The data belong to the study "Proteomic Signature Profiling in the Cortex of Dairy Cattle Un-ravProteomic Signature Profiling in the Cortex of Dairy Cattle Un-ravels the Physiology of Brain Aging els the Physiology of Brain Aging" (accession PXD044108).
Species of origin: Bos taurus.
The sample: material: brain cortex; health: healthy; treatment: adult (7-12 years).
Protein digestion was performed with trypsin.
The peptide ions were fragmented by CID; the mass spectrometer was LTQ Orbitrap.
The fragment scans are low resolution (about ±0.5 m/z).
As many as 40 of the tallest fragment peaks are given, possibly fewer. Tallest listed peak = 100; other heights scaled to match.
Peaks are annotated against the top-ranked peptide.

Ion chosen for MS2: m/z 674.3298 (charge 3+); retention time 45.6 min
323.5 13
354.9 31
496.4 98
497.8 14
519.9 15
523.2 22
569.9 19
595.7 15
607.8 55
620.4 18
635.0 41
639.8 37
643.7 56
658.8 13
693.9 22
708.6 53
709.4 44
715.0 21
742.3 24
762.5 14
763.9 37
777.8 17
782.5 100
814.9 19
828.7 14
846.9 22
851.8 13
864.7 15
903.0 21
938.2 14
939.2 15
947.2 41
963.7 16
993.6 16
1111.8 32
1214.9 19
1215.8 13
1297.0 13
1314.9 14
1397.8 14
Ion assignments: y6++ at 354.9, y4 at 496.4, b11++ at 607.8, y12++ at 639.8, y6 at 708.6, y14++ at 782.5, y15++ at 846.9, y8 at 864.7, y17-H2O++ at 938.2, y17++ at 947.2, y9 at 963.7, b11 at 1214.9, b11 13C at 1215.8
Best hit: KAEEEREGEVGVPDHSPR
How sure: 0.99
Elemental formula: C83H133N27O32
Bonds covered: 9 of 17
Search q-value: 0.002
Order not fixed by the main ion series: A2-E3, E5-R6, E7-E9, P13-D14, H15-R18